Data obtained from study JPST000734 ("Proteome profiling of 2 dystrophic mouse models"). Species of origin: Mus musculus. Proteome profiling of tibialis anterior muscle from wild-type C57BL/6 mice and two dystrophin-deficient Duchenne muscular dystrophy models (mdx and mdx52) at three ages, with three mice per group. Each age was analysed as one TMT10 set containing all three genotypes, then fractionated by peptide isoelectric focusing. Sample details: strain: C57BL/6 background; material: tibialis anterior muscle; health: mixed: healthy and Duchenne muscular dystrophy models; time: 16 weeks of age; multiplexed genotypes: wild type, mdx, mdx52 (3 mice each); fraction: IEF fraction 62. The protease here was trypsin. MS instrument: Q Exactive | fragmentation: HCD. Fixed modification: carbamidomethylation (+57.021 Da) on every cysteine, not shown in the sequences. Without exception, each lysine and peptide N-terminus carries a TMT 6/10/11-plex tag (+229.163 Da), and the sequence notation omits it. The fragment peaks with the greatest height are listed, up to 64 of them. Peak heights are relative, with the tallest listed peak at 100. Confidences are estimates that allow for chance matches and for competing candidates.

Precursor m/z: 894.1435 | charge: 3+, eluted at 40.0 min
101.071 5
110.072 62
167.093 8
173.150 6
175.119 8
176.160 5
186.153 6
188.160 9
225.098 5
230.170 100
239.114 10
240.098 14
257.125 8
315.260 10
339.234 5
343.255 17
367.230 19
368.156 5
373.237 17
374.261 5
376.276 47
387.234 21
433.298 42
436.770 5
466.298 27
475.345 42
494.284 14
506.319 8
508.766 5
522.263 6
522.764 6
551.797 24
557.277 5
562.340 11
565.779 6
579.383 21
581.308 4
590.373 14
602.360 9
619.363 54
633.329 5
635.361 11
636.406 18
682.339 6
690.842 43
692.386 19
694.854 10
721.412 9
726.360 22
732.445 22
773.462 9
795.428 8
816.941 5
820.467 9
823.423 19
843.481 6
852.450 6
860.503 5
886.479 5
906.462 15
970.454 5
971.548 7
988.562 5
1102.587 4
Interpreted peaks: 376.276 is y1+ | 433.298 is y2+ | 562.340 is y3+ | 619.363 is y4+ | 732.445 is y5+ | 860.503 is y6+ | 988.562 is y7+ | 367.230 is b1+ | 466.298 is b2+ | 579.383 is b3+ | 636.406 is b4+ | 773.462 is b5+ | 387.234 is b5++ | 436.770 is b6++ | 494.284 is b7++ | 1102.587 is b8+ | 551.797 is b8++ | 633.329 is b9++ | 690.842 is b10++ | 726.360 is b11++ | 843.481 is y6-NH3+ | 339.234 is a1+ | 257.125 is int. QQ | 101.071 is immonium Q | 110.072 is immonium H | 230.170 is intact tag
Candidate: HVIGHVDDYDALQQQIGEGK [0.99]
Mods: only the fixed ones
Calculated mass: 2679.4022 Da
Intensity explained: 63%
Bonds covered: 18 of 19
From protein: Myomegalin (Pde4dip, Q80YT7)
Location: 2057-2076
Precursor neutral mass: 2679.409 Da
Looks chimeric with: IYEGMMHSSCQQEM[Oxidation]MDVK/3 at m/z 893.41, with 475.345 is y2+ | 506.319 is b2+ | 590.373 is y3+ | 635.361 is b3+ | 692.386 is b4+ | 721.412 is y4+ | 823.423 is b5+